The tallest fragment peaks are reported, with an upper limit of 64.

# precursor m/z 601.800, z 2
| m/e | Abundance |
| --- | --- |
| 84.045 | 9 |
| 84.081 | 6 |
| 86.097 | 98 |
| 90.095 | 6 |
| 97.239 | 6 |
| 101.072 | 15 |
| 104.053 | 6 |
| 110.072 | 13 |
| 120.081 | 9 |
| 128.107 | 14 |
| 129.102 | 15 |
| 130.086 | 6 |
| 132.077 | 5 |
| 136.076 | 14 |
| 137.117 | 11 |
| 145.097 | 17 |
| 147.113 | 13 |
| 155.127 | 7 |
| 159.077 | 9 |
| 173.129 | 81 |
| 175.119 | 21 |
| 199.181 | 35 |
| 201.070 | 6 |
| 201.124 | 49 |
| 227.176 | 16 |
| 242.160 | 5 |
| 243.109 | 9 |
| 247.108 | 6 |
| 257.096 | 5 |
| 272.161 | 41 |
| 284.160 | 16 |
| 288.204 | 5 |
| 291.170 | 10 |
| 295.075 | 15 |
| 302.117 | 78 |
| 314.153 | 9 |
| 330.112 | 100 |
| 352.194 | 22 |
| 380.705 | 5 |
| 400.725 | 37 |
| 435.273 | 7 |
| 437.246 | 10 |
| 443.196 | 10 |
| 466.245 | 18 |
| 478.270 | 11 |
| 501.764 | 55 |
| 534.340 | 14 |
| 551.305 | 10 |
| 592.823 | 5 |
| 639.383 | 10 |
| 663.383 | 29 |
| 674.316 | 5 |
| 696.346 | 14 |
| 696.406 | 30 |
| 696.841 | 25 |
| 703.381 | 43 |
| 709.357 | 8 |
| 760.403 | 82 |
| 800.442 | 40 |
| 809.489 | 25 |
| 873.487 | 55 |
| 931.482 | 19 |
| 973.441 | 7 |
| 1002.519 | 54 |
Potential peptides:
#1 TC(nem)LGPQAM(ox)LK (prob. 0.99)
PTMs: N-ethylmaleimide on C2 and oxidation on M8
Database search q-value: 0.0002
Species: Drosophila melanogaster
Residues the ladder does not order: T1-C2, P5-Q6, A7-L9
Peak annotations: 84.045 Imm-Q-NH3; 84.081 Imm-K-NH3; 86.097 Imm-L/I; 101.072 Imm-Q; 104.053 Imm-M; 129.102 y1-H2O; 130.086 y1-NH3; 147.113 y1; 302.117 a2; 330.112 b2; 352.194 y6²⁺; 380.705 y7²⁺; 437.246 y8²⁺; 443.196 b3; 478.270 y4; 639.383 y6-CH4SO; 696.406 y7-CH4SO; 703.381 y6; 760.403 y7; 809.489 y8-CH4SO; 873.487 y8
Probably mixed in: TVAMHEVFLR [z=2] - 175.119 y1; 201.124 b2; 272.161 b3; 288.204 y2; 435.273 y3; 534.340 y4; 663.383 y5; 800.442 y6; 931.482 y7; 1002.519 y8

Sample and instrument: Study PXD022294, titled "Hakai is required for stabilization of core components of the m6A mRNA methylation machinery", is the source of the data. The sample was obtained from Drosophila melanogaster. The protein sample was treated with trypsin for digestion. MS2 spectra: HCD, acquired on Q Exactive Plus.